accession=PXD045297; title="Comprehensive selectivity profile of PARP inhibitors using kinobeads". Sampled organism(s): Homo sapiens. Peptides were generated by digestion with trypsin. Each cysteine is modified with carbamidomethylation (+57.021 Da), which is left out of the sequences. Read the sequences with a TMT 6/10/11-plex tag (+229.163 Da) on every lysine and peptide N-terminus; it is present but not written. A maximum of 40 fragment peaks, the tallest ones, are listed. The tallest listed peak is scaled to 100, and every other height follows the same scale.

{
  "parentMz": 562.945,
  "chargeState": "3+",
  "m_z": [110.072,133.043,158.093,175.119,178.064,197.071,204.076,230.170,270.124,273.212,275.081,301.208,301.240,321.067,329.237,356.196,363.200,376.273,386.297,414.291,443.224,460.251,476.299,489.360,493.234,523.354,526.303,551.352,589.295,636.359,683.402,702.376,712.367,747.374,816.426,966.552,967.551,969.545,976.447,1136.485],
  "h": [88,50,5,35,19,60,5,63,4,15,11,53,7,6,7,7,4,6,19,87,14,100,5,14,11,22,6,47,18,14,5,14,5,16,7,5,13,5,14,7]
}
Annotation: 175.119 (y1+); 363.200 (y3+); 460.251 (y4+); 589.295 (y5+); 702.376 (y6+); 816.426 (y7+); 976.447 (y8+); 1136.485 (y9+); 301.208 (b1+); 414.291 (b2+); 551.352 (b3+); 356.196 (b4++); 493.234 (b6++); 158.093 (y1-NH3+); 443.224 (y4-NH3+); 273.212 (a1+); 386.297 (a2+); 523.354 (a3+); 275.081 (int(CN)); 321.067 (int(CC)); 110.072 (imm. H); 133.043 (imm. C(cam)); 230.170 (cleaved tag)
Top hit: AIHCCNLEPSTR - 99%
PTMs: only the fixed ones | Theoretical neutral mass: 1685.8181 Da | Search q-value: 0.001 | Organism: Homo sapiens | Neutral mass: 1685.813 Da | Peptide ends: one end was not made by the enzyme | Residues the ladder does not order: S10-T11